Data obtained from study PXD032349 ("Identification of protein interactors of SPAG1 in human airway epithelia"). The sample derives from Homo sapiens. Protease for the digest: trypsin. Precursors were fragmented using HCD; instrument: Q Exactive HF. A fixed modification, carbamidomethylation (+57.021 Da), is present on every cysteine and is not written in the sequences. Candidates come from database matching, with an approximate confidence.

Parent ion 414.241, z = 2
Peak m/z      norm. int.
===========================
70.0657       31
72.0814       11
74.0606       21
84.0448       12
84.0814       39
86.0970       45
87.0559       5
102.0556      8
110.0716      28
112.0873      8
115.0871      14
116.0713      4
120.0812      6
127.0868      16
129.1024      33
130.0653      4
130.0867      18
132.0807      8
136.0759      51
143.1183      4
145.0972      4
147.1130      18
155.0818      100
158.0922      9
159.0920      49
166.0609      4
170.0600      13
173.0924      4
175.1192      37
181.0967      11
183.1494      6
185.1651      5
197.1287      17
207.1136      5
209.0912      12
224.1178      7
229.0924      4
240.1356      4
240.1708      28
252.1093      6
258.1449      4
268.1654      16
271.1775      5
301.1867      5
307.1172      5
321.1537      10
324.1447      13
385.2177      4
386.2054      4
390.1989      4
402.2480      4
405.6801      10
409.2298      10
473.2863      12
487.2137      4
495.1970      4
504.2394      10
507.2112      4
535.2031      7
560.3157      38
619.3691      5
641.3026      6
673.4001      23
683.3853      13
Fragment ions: y1 +R 175.1192; y3 +LN 402.2480; y4 +A 473.2863; y5 +S 560.3157; b2 +(+26)-VA 197.1287; b3 +A 268.1654; y1-17 158.0922; y3-17 385.2177; a3 240.1708; internal-SALN 386.2054; immonium V 72.0814; immonium L/I 86.0970; immonium N 87.0559; immonium R-17 112.0873
ID: (+26)-VAASALNR - high, 85%; anything else - very low, 15%
Modified residues: an acetaldehyde adduct on the N-terminus
Matched intensity: 26%
Bonds covered: 5 of 7
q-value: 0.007
Neutral mass: 826.467 Da
Order not shown by the fragments: V1-A2, L6-N7